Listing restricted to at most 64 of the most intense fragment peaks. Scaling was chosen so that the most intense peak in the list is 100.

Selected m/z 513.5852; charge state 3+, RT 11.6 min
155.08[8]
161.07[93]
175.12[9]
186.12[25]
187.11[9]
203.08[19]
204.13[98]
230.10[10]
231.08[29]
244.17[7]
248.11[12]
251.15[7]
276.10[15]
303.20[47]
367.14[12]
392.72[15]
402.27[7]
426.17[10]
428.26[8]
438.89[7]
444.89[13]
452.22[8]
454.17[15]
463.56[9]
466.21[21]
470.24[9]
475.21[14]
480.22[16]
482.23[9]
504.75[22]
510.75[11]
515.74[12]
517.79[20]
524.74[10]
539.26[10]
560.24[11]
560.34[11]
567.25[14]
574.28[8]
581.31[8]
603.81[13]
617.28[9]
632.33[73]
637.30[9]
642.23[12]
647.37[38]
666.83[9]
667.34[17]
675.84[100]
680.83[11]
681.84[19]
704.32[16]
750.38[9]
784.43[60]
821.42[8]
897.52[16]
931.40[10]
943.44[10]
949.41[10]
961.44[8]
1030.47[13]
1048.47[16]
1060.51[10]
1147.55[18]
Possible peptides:
1. (+57.02)-MSGGDHIHSGTVVGK (prob. 85%)
PTMs: carbamidomethylation on the N-terminus | Elemental formula: C63H103N21O22S | Calculated monoisotopic mass: 1537.7307 Da | Error: +2.0 ppm | Explained intensity: 58% | Bond coverage: 11 of 14 | Observed mass: 1537.734 Da | Stretches of unproven order: G4-D5, G10-T11, G14-K15
Fragment ions: a(1) 161.07; y(2)-H2O 186.12; y(2)-NH3 187.11; y(2) 204.13; a(2) 248.11; int HI 251.15; b(2) 276.10; y(3) 303.20; int GGDH 367.14; y(8)^2 392.72; y(4) 402.27; y(10)^2 517.79; b(11)-H2O^2 560.24; y(6) 560.34; y(12)^2 603.81; y(13)^2 632.33; b(6) 642.23; y(7) 647.37; y(14)-H2O^2 666.83; y(14)^2 675.84; y(8) 784.43; y(9) 897.52

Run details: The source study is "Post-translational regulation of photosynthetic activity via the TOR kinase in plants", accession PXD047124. Organism(s): Nicotiana benthamiana. The sample: material: leaf; treatment: vehicle (DMSO). enzyme=trypsin. Spectra were acquired by HCD fragmentation; the instrument was Q Exactive.